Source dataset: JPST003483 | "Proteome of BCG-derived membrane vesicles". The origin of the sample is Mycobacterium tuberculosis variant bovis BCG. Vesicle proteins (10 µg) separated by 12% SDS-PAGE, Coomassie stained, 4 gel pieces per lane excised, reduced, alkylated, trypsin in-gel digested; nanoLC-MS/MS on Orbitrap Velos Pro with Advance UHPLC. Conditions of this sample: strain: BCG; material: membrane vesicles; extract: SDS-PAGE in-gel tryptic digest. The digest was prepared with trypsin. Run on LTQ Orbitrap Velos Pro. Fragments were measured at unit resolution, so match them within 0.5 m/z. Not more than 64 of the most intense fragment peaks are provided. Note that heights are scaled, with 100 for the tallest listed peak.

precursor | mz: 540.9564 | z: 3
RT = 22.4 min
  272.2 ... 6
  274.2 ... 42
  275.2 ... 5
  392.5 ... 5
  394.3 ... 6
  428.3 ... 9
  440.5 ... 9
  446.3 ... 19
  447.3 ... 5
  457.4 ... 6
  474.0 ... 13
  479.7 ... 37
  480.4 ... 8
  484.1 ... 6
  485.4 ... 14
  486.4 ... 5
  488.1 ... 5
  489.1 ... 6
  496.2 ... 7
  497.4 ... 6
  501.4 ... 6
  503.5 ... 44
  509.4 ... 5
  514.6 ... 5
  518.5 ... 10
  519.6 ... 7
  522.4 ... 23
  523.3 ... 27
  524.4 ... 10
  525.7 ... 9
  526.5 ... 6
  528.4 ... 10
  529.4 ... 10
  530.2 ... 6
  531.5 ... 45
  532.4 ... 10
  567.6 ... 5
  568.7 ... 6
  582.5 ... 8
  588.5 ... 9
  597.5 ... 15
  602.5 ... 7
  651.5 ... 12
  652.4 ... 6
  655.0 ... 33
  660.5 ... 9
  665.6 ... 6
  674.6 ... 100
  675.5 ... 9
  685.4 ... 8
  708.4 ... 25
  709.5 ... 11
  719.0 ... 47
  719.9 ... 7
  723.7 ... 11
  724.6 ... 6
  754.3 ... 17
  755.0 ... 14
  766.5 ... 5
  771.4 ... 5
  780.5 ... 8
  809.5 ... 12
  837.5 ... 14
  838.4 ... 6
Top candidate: LAKDEKVEYVD[+57.0215]VR
Estimated confidence: moderate, 70%
Precursor neutral mass: 1619.847 Da
Fragment matches: 274.2 -> y2, 428.3 -> b4, 446.3 -> y3, 447.3 -> y3 isotope, 457.4 -> b8(2+), 479.7 -> y11(3+), 503.5 -> y12(3+), 528.4 -> y4-NH3, 588.5 -> b10(2+) or y9-H2O(2+), 597.5 -> y9(2+), 655.0 -> y10(2+), 674.6 -> b11(2+), 685.4 -> b6, 708.4 -> y5, 709.5 -> y5 isotope, 719.0 -> y11(2+), 754.3 -> y12(2+), 766.5 -> b7-H2O, 837.5 -> y6, 838.4 -> y6 isotope